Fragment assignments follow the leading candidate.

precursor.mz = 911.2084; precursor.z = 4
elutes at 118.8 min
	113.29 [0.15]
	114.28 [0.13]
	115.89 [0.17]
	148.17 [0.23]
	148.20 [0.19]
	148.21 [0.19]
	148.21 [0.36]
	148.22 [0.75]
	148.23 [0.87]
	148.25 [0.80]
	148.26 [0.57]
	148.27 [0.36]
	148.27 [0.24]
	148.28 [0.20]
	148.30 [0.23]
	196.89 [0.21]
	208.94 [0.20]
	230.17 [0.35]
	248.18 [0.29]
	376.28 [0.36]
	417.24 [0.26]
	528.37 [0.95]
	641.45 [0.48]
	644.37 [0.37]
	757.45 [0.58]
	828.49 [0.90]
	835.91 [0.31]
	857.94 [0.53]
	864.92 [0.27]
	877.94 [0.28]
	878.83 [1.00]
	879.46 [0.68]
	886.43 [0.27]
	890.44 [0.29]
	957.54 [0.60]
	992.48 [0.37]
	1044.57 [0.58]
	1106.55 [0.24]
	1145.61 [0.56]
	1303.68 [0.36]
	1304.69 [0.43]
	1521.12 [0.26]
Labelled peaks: [(230.17, "tag ion"), (528.37, "b3"), (641.45, "b4"), (644.37, "y5"), (757.45, "y6"), (828.49, "y7"), (835.91, "b13++"), (886.43, "b14++"), (957.54, "y8"), (992.48, "b16++"), (1044.57, "y9"), (1145.61, "y10"), (1303.68, "y12")]
Matches:
* K[TMT6plex]AVLASMDNENMHTPDIGGQGTTSEAIQDIIR [0.85]
Calculated mass: 3640.8028 Da; Mass error: +0.5 ppm; Share of listed intensity explained: 38%; Neutral mass: 3640.804 Da; Order not fixed by the main ion series: K1-V3, A5-H13, P15-D16, I17-Q20, G21-T22, Q28-R32

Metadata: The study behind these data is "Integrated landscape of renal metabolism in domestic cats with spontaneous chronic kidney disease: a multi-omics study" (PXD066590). Material from Felis catus was analysed. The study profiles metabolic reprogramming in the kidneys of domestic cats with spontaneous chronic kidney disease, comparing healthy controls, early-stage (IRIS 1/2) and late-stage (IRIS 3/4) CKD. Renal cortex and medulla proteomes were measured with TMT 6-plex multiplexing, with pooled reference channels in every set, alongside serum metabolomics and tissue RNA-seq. Sample conditions: material: kidney medulla. Digestion protease: trypsin. Acquisition was done on Orbitrap Fusion Lumos.